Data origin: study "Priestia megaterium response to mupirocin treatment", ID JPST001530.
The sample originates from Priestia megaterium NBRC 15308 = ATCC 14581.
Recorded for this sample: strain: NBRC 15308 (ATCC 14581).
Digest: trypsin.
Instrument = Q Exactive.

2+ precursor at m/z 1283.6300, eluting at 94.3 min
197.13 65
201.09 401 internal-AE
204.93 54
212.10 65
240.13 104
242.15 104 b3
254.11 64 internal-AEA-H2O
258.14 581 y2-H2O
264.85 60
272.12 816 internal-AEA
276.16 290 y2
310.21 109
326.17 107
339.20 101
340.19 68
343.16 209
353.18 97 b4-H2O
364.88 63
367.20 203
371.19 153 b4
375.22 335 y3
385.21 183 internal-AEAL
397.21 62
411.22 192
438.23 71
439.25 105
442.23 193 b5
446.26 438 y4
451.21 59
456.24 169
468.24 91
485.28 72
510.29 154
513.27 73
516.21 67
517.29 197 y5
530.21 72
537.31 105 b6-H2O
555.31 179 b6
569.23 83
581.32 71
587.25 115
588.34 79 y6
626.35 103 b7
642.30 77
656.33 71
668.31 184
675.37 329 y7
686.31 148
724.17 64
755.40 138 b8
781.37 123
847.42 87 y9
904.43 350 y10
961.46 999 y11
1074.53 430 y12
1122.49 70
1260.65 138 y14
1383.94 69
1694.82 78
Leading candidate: AVAEALAEATDTYSVIGGGDSAAAVEK
How sure: 0.99
Next best: none found
Mods: none
Elemental formula: C109H176N28O43
Theoretical neutral mass: 2565.2446 Da
Mass error: +0.3 ppm
Share of listed intensity explained: 66%
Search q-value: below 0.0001
From protein: Phosphoglycerate kinase (pgk, A0A0B6ALM1)
Residues: 333-359
Organism: Priestia megaterium
Order taken from the database: A1-A3, A9-Y13, S14-V15, G19-D20, E26-K27